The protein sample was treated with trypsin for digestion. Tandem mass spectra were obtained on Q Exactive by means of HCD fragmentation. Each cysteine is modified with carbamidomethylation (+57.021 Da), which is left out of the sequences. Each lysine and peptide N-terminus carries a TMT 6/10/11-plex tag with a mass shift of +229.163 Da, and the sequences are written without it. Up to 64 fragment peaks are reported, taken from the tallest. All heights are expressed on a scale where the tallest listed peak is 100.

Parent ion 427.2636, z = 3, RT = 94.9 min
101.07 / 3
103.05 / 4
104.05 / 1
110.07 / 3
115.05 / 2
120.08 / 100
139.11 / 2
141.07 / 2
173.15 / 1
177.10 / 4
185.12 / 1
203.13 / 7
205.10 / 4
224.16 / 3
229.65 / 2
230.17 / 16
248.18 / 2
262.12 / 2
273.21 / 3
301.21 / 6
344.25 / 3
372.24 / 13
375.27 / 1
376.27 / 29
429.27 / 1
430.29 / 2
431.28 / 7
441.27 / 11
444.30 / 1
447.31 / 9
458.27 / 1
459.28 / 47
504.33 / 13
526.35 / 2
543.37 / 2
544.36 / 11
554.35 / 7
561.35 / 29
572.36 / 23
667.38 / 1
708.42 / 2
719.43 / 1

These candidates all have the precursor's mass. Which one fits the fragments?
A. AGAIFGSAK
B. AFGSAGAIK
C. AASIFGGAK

The peptide is AASIFGGAK (C). For the b and y ions, the match counts are 5 for A, 2 for B and 11 for C.

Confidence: 99%
Peaks accounted for:
120.08 → imm(F)
459.28 → b(3)
376.27 → y(1)
561.35 → y(4)
572.36 → b(4)
230.17 → intact tag
372.24 → b(2)
504.33 → y(3)
544.36 → a(4)
441.27 → b(3)-18
447.31 → y(2)
431.28 → a(3)
554.35 → b(4)-18
301.21 → b(1)
205.10 → internal FG
177.10 → internal FG-28
224.16 → y(2)^2
344.25 → a(2)
273.21 → a(1)
708.42 → y(5)
115.05 → internal GG
262.12 → internal FGG
430.29 → y(2)-17
719.43 → b(5)